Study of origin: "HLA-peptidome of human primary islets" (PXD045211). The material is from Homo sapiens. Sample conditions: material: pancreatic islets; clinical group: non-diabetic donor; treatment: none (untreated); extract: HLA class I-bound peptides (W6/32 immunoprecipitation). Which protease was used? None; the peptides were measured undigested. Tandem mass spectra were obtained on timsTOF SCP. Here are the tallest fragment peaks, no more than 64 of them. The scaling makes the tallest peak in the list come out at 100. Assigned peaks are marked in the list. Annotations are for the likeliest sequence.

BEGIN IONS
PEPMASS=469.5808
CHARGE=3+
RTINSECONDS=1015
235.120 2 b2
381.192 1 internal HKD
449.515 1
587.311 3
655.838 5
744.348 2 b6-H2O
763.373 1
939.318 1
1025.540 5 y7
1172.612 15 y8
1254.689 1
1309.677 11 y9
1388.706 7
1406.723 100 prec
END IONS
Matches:
1. PHFHKDWQRR (0.90)
Chemical formula: C64H91N23O14; Monoisotopic mass: 1405.7116 Da; Explained intensity: 87%; Cleavages seen: 3 of 9; Protein match: Large ribosomal subunit protein eL13 (RPL13, P26373); Location: 12-21; Taxon: Homo sapiens; Precursor neutral mass: 1405.721 Da; Stretches of unproven order: H4-R10